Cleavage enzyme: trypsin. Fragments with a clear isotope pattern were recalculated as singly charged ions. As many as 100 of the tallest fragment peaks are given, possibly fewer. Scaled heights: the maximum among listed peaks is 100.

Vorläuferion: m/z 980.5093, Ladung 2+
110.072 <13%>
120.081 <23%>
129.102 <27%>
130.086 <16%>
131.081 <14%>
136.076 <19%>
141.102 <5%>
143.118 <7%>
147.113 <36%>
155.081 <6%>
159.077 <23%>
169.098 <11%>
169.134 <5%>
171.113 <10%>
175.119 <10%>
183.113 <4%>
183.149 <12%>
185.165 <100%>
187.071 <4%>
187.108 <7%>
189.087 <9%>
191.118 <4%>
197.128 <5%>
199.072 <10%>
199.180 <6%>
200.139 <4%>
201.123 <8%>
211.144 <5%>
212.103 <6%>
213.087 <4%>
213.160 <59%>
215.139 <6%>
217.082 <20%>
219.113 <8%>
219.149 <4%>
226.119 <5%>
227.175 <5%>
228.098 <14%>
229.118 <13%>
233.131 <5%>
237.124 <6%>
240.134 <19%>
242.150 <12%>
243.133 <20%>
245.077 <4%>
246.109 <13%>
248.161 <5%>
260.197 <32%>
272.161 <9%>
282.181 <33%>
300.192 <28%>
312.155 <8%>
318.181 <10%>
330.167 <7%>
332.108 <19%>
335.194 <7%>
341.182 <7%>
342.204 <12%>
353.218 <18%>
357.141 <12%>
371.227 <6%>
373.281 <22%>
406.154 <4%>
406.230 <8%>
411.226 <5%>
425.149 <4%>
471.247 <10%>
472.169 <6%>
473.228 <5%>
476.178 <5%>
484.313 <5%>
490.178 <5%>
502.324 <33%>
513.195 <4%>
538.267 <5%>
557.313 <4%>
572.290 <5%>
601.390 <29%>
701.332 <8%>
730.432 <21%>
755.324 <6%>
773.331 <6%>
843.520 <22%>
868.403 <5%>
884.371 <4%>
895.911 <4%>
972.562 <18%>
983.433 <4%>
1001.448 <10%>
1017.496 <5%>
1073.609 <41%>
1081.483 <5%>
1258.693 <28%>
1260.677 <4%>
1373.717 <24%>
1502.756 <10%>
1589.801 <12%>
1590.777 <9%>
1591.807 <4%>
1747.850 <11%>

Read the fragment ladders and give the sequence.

The precursor, m/z 980.5093 with charge state 2+, has neutral mass 1959.004 Da.

y series | from C-terminus | start H2O + H+ (19.018):
y1 147.113: +128.095 = K
y2 260.197: +113.084 = L/I
y3 373.281: +113.084 = L/I
y4 502.324: +129.043 = E
y5 601.390: +99.066 = V
y6 730.432: +129.042 = E
y7 843.520: +113.088 = L/I
y8 972.562: +129.042 = E
y9 1073.609: +101.047 = T
y11 1258.693: +185.084 = maybe A + N, or G + Q; order not shown
y12 1373.717: +115.024 = D
y13 1502.756: +129.039 = E
y14 1589.801: +87.045 = S
Between the last y ion and the whole peptide (MH+): 370.21 = a stretch that the mass alone does not identify

b-ion series, N-terminus onward, starting at 1.007 (a proton):
b2 213.160: +212.153 = maybe L/I + V; order not shown
b3 300.192: +87.032 = S
b4 371.227: +71.035 = A

From these steps alone: {212.153}SASED{185.084}TELEVELLK. Read L as L or I.

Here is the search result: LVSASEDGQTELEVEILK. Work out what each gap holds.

- LV: calculated 212.152, observed 212.153
- GQ: calculated 185.080, observed 185.084
Its calculated mass is 1959.005 Da, and the precursor gives 1959.004.

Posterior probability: 99%
Fragment assignments: 129.102 -> y1-H2O; 130.086 -> y1-NH3; 131.081 -> internal SA-CO; 147.113 -> y1; 159.077 -> internal SA; 169.098 -> internal VS-H2O; 185.165 -> a2; 187.108 -> internal VS; 189.087 -> internal SE-CO; 199.072 -> internal SE-H2O; 199.180 -> internal IL-CO; 201.123 -> internal EV-CO; 213.160 -> b2; 215.139 -> internal EL-CO; 217.082 -> internal SE; 227.175 -> internal IL; 228.098 -> internal SAS-H2O; 229.118 -> internal EV; 243.133 -> internal EL; 245.077 -> internal ED; 246.109 -> internal SAS; 260.197 -> y2; 282.181 -> b3-H2O; 300.192 -> b3; 332.108 -> internal SED; 342.204 -> internal LEV; 353.218 -> b4-H2O; 371.227 -> b4; 373.281 -> y3; 471.247 -> internal ELEV; 473.228 -> internal TELE; 484.313 -> y4-H2O; 502.324 -> y4; 601.390 -> y5; 730.432 -> y6; 843.520 -> y7; 972.562 -> y8; 1073.609 -> y9; 1258.693 -> y11; 1373.717 -> y12; 1502.756 -> y13; 1589.801 -> y14; 1747.850 -> y16